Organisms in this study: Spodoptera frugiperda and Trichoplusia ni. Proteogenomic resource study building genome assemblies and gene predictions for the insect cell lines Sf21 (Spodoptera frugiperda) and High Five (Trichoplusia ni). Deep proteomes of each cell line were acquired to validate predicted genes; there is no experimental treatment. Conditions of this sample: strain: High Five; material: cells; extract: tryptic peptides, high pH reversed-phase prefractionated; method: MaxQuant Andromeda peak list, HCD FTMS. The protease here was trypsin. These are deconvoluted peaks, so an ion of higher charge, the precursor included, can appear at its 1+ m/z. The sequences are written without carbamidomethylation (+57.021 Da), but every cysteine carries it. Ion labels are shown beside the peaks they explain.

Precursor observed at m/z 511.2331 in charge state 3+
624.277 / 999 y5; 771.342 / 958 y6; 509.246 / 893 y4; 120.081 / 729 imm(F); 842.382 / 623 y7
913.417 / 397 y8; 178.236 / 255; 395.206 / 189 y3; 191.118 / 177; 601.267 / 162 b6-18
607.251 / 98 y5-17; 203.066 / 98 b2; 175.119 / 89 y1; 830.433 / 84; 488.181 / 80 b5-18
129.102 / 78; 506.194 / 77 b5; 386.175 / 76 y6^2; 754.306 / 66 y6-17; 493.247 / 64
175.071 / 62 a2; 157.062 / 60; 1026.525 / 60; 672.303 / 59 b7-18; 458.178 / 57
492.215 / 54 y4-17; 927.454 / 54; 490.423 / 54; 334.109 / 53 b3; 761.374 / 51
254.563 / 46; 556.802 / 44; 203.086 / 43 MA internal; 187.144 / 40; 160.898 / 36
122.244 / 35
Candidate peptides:
1) SDMATLAAFDNGYR [99%]
Mods: none
Explained intensity: 83%
Backbone bonds with an ion: 10 of 13
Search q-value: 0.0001
Species: Trichoplusia ni
Neutral mass: 1530.677 Da
Stretches of unproven order: S1-D2, A4-T5, G12-Y13